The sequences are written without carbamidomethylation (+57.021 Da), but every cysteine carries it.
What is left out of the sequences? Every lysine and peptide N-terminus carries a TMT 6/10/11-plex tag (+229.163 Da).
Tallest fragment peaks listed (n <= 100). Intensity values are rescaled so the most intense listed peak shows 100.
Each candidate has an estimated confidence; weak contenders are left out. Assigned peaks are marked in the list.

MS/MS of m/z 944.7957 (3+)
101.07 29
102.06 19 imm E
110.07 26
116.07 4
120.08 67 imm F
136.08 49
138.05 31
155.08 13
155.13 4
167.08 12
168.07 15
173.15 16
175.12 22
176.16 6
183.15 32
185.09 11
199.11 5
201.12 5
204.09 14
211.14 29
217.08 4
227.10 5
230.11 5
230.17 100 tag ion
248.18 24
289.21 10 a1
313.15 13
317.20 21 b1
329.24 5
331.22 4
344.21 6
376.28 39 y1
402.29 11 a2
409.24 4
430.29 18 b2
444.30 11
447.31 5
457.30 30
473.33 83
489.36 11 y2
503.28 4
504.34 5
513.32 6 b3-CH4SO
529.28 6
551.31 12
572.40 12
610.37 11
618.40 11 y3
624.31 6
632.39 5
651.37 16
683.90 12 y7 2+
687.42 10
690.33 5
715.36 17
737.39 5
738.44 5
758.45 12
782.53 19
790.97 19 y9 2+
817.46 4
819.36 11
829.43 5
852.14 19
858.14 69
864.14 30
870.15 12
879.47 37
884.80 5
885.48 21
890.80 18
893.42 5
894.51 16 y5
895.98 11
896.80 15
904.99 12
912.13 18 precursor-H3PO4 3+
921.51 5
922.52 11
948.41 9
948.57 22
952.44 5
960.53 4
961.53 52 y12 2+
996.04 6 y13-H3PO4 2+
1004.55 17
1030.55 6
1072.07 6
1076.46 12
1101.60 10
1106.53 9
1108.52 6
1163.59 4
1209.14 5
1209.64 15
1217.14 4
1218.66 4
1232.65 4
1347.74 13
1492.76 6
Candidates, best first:
#1 SLM[+15.9949]S[+79.9663]S[+79.9663]PEDLTKDFEELK	high, 99%
Elemental formula: C109[13C]12H199N22[15N]3O45P2S
Mass error: +3.2 ppm
Matched intensity: 28%
Bond coverage: 9 of 16
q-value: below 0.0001
Protein: Microtubule-associated protein 1B (Map1b, P14873)
Taxon: Mus musculus
Precursor neutral mass: 2831.365 Da
Stretches of unproven order: M3-S5, P6-D8, L9-T10, K11-D12, F13-E14

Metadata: This one is from Mus musculus. Recorded for this sample: method: TMT labelled, phosphopeptide enrichment, LC-MS/MS. Digestion of the proteins employed trypsin. Dissociation method: HCD.